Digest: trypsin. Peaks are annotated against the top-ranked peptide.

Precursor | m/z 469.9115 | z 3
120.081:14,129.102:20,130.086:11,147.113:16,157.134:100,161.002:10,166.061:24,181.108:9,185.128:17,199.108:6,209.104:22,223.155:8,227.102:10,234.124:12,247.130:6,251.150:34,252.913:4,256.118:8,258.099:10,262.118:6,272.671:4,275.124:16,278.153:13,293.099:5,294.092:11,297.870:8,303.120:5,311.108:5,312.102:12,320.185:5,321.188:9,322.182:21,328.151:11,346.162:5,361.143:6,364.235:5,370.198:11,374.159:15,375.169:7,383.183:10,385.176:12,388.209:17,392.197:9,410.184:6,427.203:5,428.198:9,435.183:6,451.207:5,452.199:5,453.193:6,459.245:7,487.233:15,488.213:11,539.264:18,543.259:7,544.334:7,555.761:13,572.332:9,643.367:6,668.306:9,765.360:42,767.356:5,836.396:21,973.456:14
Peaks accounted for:
147.113,y_1 +K
278.153,y_2 +M
392.197,y_3 +N
539.264,y_4 +F
668.306,y_5 +E
765.360,y_6 +P
383.183,y_6^2
836.396,y_7 +A
973.456,y_8 +H
487.233,y_8^2
555.761,y_9^2 +H
185.128,b_2 +AI
572.332,b_5 +IHH
643.367,b_6 +A
129.102,y_1-H2O
130.086,y_1-NH3
375.169,y_3-NH3
157.134,a_2
544.334,a_5
181.108,int(HA-CO)
199.108,int(PE-CO)
209.104,int(HA)
223.155,int(IH-CO)
227.102,int(PE)
234.124,int(FN-CO)
247.130,int(HH-CO)
251.150,int(IH)
262.118,int(FN)
275.124,int(HH)
346.162,int(HHA)
364.235,int(IIH)
388.209,int(IHH)
459.245,int(IHHA)
488.213,int(PEFN)
120.081,immonium F
Top hit: AIIHHAPEFNMK
Assignment confidence: confident
Not ruled out: none found
Chemical formula: C64H98N18O16S; Calculated monoisotopic mass: 1406.7129 Da; Bond coverage: 10 of 11; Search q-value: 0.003; Precursor neutral mass: 1406.713 Da; Specificity: one end was not made by the enzyme